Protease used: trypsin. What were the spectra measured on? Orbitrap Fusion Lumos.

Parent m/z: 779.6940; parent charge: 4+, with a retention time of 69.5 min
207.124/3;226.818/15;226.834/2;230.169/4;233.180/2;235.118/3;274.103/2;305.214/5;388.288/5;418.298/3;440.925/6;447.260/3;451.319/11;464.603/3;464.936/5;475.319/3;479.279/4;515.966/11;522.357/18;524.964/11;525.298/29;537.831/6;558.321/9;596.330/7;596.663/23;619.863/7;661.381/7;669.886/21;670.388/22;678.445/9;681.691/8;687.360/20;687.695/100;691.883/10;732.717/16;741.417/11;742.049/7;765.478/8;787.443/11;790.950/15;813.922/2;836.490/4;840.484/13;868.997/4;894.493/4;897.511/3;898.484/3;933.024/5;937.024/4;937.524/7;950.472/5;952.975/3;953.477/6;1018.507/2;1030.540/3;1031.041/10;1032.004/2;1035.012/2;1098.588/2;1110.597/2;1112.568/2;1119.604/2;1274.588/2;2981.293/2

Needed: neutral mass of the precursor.
It is 3114.747 Da, since (m/z − 1.00728) × 4 gives that value.

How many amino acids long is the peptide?
The peptide is 24 residues long.

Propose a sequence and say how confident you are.
[TMTpro]-QMDGK[TMTpro]VDVVVGGAGTGGTLSGVAK[TMTpro]
Confidence: secure

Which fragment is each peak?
[(305.214, "tag ion"), (451.319, "y1"), (522.357, "y2"), (678.445, "y4"), (691.883, "b7 2+"), (741.417, "b8 2+"), (765.478, "y5"), (790.950, "b9 2+"), (840.484, "b10 2+"), (868.997, "b11 2+"), (897.511, "b12 2+"), (933.024, "b13 2+"), (1110.597, "b18-H2O 2+"), (1119.604, "b18 2+")]

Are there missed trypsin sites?
After K5; 1 in total.

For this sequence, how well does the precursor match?
Calculation gives m/z 779.6955, hence an error of -1.9 ppm.

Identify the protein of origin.
Cystathionine beta-synthase (Bd3796, Q6MGX3), residues 168 to 191.

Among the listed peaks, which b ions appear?
b7, b8, b9, b10, b11, b12, b13 and b18.